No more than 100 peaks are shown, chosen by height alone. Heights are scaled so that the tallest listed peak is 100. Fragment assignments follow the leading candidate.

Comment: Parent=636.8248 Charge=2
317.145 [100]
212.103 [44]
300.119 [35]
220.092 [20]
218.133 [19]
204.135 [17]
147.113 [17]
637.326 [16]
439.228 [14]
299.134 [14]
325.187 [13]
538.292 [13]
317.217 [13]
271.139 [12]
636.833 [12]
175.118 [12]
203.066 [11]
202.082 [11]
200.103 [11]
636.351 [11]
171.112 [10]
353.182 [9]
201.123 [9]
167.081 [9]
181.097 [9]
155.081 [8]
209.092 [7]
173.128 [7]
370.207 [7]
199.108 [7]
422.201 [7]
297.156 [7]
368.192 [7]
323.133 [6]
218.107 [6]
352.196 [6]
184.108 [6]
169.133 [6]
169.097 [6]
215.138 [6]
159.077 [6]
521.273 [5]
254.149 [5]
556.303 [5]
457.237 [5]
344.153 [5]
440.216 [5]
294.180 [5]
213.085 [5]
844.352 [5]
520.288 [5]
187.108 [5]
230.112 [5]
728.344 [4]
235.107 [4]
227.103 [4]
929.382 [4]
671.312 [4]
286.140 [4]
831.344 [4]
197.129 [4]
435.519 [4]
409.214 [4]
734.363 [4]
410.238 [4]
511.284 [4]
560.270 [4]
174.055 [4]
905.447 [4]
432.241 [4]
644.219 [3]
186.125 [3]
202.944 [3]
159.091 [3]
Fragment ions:
  220.09 y2
  317.15 y3
  200.10 b2
  271.14 b3
  370.21 b4
  457.24 b5
  556.30 b6
  202.08 y2-H2O
  203.07 y2-NH3
  299.13 y3-H2O
  300.12 y3-NH3
  352.20 b4-H2O
  353.18 b4-NH3
  439.23 b5-H2O
  440.22 b5-NH3
  538.29 b6-H2O
  159.08 GT internal
  169.10 VS-H2O internal
  171.11 AV internal
  184.11 PN-CO internal
  187.11 VS internal
  199.11 EP-CO internal
  209.09 EP-H2O internal
  212.10 PN internal
  227.10 EP internal
ID: QAAVSVLGTEPNS
Confidence in the match: secure
Modified residues: none
Chemical formula: C53H89N15O21
Theoretical neutral mass: 1271.6357 Da
Precursor mass error: -0.5 ppm
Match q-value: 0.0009
Organism: Homo sapiens
Observed mass: 1271.635 Da
Residues whose order the peaks leave open: Q1-A2, L7-E10, N12-S13

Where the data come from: The sample was taken from Homo sapiens. Experimental condition: material: cells; extract: streptavidin pull-down of biotinylated proteins. Proteolysis was carried out with trypsin. Mass spectrometer: Q Exactive HF. Note that fragments of known charge are reported as if singly charged.